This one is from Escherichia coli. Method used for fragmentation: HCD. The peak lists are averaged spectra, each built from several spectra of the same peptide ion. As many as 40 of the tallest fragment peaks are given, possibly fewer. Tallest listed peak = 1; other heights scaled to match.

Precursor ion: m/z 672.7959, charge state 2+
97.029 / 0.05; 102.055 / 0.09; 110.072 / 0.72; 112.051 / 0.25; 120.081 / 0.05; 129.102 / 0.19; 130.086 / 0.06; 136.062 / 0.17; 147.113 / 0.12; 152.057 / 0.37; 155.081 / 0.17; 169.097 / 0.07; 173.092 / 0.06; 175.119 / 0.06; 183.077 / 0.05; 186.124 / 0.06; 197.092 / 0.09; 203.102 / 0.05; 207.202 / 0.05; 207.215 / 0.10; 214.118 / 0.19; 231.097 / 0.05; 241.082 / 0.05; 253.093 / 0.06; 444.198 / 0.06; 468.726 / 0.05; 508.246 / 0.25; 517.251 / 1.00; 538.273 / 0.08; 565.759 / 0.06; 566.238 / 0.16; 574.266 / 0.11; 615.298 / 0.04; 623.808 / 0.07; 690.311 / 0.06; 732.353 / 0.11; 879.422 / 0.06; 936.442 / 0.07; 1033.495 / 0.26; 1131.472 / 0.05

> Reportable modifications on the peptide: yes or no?
Yes. Present: phosphorylation on S10.

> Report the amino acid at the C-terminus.
Lysine [K].

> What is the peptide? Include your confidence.
VNPGFGHGHS[+79.9663]QK (confident)

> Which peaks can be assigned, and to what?
110.072 = imm H, 120.081 = imm F, 129.102 = y1-H2O, 130.086 = y1-NH3, 147.113 = y1, 155.081 = int(PG), 186.124 = a2, 197.092 = b2-NH3, 214.118 = b2, 468.726 = y9-H3PO4++, 517.251 = y10-H3PO4++, 538.273 = y5-H3PO4, 566.238 = y10++, 574.266 = y11-H3PO4++, 623.808 = prec-H3PO4++, 732.353 = y7-H3PO4, 879.422 = y8-H3PO4, 936.442 = y9-H3PO4, 1033.495 = y10-H3PO4, 1131.472 = y10

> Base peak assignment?
Identity of m/z 517.251: y10-H3PO4++ - the last 10 residues (PGFGHGHSQK), charge 2+ after loss of phosphoric acid.

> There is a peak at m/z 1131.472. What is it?
m/z 1131.472 corresponds to y10, i.e. the last 10 residues (PGFGHGHSQK), charge 1+.

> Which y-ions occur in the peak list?
y1 and y10.

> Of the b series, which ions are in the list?
b2.